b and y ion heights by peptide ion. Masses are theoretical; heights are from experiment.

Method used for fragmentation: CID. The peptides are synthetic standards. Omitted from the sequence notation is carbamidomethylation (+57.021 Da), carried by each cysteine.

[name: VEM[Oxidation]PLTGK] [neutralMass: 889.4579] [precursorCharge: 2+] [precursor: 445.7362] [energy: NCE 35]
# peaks
204.134, int 5 = y2
229.118, int 39 = b2
305.182, int 11 = y3
331.681, int 14 = y6 2+
376.154, int 23 = b3
396.202, int 15 = y7 2+
418.266, int 2 = y4
515.319, int 70 = y5
586.291, int 5 = b5
662.354, int 100 = y6
687.338, int 4 = b6
791.397, int 11 = y7

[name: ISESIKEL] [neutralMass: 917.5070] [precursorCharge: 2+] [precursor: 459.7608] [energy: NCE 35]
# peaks
132.102, int 2 = y1
201.123, int 39 = b2
261.145, int 9 = y2
295.181, int 2 = y5 2+
330.166, int 7 = b3
359.703, int 4 = y6 2+
389.239, int 31 = y3
394.213, int 11 = b7 2+
403.219, int 8 = y7 2+
417.198, int 14 = b4
502.324, int 22 = y4
530.282, int 15 = b5
589.356, int 45 = y5
658.377, int 7 = b6
718.398, int 100 = y6
787.420, int 36 = b7
805.430, int 48 = y7

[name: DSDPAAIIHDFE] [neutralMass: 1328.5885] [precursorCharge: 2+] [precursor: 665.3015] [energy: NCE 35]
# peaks
203.066, int 2 = b2
295.129, int 6 = y2
318.093, int 15 = b3
387.195, int 1 = y6 2+
410.156, int 5 = y3
415.146, int 5 = b4
422.714, int 2 = y7 2+
458.232, int 3 = y8 2+
486.183, int 18 = b5
506.759, int 100 = y9 2+
518.241, int 3 = b10 2+
547.215, int 84 = y4
557.220, int 75 = b6
564.272, int 32 = y10 2+
591.775, int 46 = b11 2+
607.788, int 6 = y11 2+
670.304, int 16 = b7
773.383, int 88 = y6
783.388, int 69 = b8
844.420, int 36 = y7
915.457, int 12 = y8
920.447, int 9 = b9
1012.510, int 84 = y9
1035.474, int 11 = b10
1127.537, int 13 = y10
1182.543, int 45 = b11

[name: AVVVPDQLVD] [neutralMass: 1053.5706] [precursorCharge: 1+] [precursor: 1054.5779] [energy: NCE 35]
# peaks
369.250, int 1 = b4
474.256, int 1 = y4
581.329, int 2 = b6
686.336, int 100 = y6
709.388, int 8 = b7
785.404, int 31 = y7
822.472, int 62 = b8
884.472, int 9 = y8
921.540, int 64 = b9

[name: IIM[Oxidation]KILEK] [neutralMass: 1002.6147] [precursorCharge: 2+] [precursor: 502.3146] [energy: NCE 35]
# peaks
147.113, int 8 = y1
227.175, int 27 = b2
276.155, int 19 = y2
374.211, int 16 = b3
389.239, int 76 = y3
445.773, int 85 = y7 2+
615.390, int 15 = b5
630.419, int 32 = y5
728.474, int 15 = b6
777.454, int 100 = y6
857.516, int 23 = b7
890.538, int 8 = y7

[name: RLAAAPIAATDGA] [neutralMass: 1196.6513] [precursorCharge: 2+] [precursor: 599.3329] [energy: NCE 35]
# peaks
262.103, int 6 = y3
341.230, int 2 = b3
347.224, int 2 = b7 2+
363.151, int 19 = y4
382.742, int 3 = b8 2+
412.267, int 6 = b4
418.261, int 6 = b9 2+
434.188, int 24 = y5
468.785, int 12 = b10 2+
483.304, int 32 = b5
505.225, int 11 = y6
526.298, int 8 = b11 2+
554.809, int 100 = b12 2+
580.357, int 4 = b6
618.309, int 1 = y7
693.441, int 18 = b7
715.362, int 20 = y8
764.478, int 21 = b8
786.399, int 5 = y9
835.515, int 34 = b9
928.473, int 2 = y11
936.562, int 17 = b10
1051.589, int 1 = b11

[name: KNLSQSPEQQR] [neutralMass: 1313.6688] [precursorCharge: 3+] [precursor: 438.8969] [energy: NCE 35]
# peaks
175.119, int 2 = y1
286.164, int 3 = b5 2+
303.178, int 6 = y2
329.680, int 100 = b6 2+
356.229, int 4 = b3
372.685, int 15 = y6 2+
378.206, int 3 = b7 2+
431.236, int 18 = y3
480.231, int 8 = y8 2+
506.757, int 4 = b9 2+
536.773, int 4 = y9 2+
560.279, int 4 = y4
570.786, int 2 = b10 2+
571.320, int 13 = b5
593.794, int 3 = y10 2+
657.331, int 30 = y5
658.352, int 35 = b6
744.363, int 5 = y6

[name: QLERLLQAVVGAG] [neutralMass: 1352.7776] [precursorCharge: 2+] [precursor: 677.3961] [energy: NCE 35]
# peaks
303.166, int 13 = y4
402.235, int 3 = y5
441.264, int 1 = b7 2+
473.272, int 5 = y6
476.782, int 22 = b8 2+
492.303, int 1 = y10 2+
526.317, int 53 = b9 2+
527.294, int 27 = b4
575.851, int 58 = b10 2+
601.330, int 6 = y7
604.362, int 100 = b11 2+
613.367, int 2 = y12 2+
639.880, int 77 = b12 2+
640.378, int 64 = b5
714.414, int 2 = y8
753.462, int 8 = b6
827.499, int 2 = y9
881.520, int 12 = b7
952.557, int 8 = b8
1051.626, int 35 = b9
1150.694, int 7 = b10

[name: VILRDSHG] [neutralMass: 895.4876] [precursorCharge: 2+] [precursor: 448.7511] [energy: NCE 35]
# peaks
208.082, int 1 = y4 2+
213.160, int 24 = b2
300.130, int 58 = y3
326.244, int 1 = b3
342.675, int 15 = y6 2+
399.217, int 31 = y7 2+
411.235, int 84 = b7 2+
415.157, int 6 = y4
482.345, int 4 = b4
571.258, int 10 = y5
597.372, int 100 = b5
684.342, int 85 = y6
797.426, int 4 = y7

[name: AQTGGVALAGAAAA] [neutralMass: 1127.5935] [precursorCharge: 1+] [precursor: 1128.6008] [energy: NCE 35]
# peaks
544.309, int 3 = y7
585.299, int 2 = b7
698.383, int 3 = b8
769.420, int 16 = b9
826.442, int 7 = b10
897.479, int 29 = b11
968.516, int 49 = b12
1039.553, int 100 = b13

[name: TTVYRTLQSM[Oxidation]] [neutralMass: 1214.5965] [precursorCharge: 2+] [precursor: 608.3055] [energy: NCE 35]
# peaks
203.103, int 6 = b2
253.085, int 38 = y2
302.171, int 5 = b3
381.144, int 24 = y3
457.724, int 8 = y7 2+
465.234, int 8 = b4
482.267, int 3 = b8 2+
494.228, int 12 = y4
507.258, int 56 = y8 2+
525.783, int 8 = b9 2+
557.782, int 12 = y9 2+
595.276, int 21 = y5
621.336, int 35 = b5
722.383, int 12 = b6
751.377, int 17 = y6
835.467, int 58 = b7
914.440, int 47 = y7
963.526, int 100 = b8
1013.508, int 29 = y8
1050.558, int 18 = b9

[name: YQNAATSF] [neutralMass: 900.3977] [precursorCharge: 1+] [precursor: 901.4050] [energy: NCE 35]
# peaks
292.129, int 14 = b2
354.166, int 3 = y3
406.172, int 17 = b3
425.203, int 4 = y4
477.209, int 42 = b4
496.240, int 6 = y5
548.246, int 90 = b5
610.283, int 39 = y6
649.294, int 100 = b6
736.326, int 89 = b7
738.342, int 4 = y7

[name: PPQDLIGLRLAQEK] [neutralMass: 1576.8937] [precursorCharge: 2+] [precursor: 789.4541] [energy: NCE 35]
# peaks
276.155, int 3 = y2
323.171, int 5 = b3
404.214, int 1 = y3
438.198, int 44 = b4
475.251, int 4 = y4
495.790, int 1 = b9 2+
551.282, int 16 = b5
552.332, int 3 = b10 2+
570.859, int 3 = y10 2+
587.851, int 3 = b11 2+
588.335, int 8 = y5
628.372, int 4 = y11 2+
651.880, int 15 = b12 2+
664.366, int 18 = b6
692.401, int 19 = y12 2+
716.401, int 34 = b13 2+
721.388, int 3 = b7
740.928, int 100 = y13 2+
744.436, int 15 = y6
834.472, int 4 = b8
857.520, int 7 = y7
914.542, int 48 = y8
990.573, int 10 = b9
1027.626, int 25 = y9
1103.657, int 4 = b10
1140.710, int 40 = y10
1174.694, int 11 = b11
1255.737, int 11 = y11
1302.753, int 7 = b12
1383.795, int 4 = y12
1431.795, int 4 = b13
1480.848, int 3 = y13

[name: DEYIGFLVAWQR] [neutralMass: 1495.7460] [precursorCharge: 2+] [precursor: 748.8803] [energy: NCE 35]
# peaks
245.077, int 2 = b2
303.178, int 10 = y2
408.140, int 2 = b3
489.257, int 56 = y3
521.224, int 8 = b4
560.294, int 100 = y4
578.246, int 8 = b5
659.362, int 48 = y5
691.367, int 10 = y11 2+
725.314, int 13 = b6
772.446, int 41 = y6
838.398, int 21 = b7
919.515, int 24 = y7
937.467, int 44 = b8
976.536, int 35 = y8
1008.504, int 28 = b9
1194.583, int 11 = b10
1322.642, int 6 = b11